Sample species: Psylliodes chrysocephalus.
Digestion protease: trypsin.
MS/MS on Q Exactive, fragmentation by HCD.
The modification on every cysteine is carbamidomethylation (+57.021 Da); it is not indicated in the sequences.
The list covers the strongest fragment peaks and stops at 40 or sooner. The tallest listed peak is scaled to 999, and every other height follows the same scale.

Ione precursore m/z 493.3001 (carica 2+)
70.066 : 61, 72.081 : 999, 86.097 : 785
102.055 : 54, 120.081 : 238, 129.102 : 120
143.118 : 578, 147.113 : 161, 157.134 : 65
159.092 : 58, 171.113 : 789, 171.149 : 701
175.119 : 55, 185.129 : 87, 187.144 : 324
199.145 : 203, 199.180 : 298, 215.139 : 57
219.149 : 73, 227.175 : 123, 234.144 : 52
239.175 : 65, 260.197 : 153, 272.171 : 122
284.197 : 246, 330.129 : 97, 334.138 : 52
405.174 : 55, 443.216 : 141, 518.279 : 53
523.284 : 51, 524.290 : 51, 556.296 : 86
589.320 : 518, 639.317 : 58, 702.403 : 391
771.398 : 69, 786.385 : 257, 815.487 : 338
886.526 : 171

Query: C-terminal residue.
The residue is lysine (K).

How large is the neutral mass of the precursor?
984.586 Da, the result of (m/z minus 1.00728) times 2.

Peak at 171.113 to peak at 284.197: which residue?
Observed difference: 113.084. Matching residue: leucine or isoleucine (L/I). Residue mass: 113.084.

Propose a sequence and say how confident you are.
1. VALLAEEIK [0.99]

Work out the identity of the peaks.
y1 = 147.113, y2 = 260.197, y4 = 518.279, y5 = 589.320, y6 = 702.403, y7 = 815.487, y8 = 886.526, b2 = 171.113, b3 = 284.197, y1-18 = 129.102, a2 = 143.118, int AL-28 = 157.134, int AL = 185.129, int LL-28 = 199.180, int LL = 227.175, int AEE = 330.129, int LAEE = 443.216, imm(V) = 72.081, imm(L/I) = 86.097, imm(E) = 102.055